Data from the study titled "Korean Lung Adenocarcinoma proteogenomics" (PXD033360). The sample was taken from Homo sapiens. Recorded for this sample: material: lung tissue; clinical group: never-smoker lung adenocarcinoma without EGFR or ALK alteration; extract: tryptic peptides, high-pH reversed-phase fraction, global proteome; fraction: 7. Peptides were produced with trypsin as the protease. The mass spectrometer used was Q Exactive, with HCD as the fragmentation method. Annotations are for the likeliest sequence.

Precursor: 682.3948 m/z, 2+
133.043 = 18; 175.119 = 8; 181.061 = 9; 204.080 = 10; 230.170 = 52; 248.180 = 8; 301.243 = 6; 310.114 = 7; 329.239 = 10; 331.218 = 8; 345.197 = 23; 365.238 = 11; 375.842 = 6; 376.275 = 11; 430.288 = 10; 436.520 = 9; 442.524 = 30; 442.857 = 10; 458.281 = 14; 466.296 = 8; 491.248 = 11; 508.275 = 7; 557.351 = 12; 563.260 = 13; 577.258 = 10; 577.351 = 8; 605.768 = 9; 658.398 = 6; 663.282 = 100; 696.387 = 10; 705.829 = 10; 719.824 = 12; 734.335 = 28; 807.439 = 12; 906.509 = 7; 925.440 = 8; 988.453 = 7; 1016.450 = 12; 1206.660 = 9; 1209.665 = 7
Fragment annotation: 230.170: intact tag; 345.197: b1; 458.281: b2; 807.439: y5; 557.351: b3; 376.275: y1; 430.288: a2; 577.351: y3; 906.509: y6; 658.398: b4
Sequence: (+229.16)-DIVTESNK(+229.16) 0.99
Explained intensity: 27% | Bond coverage: 6 of 7 | Source protein: Protein VAC14 homolog (VAC14, Q08AM6) | Location: 163-170 | Taxon: Homo sapiens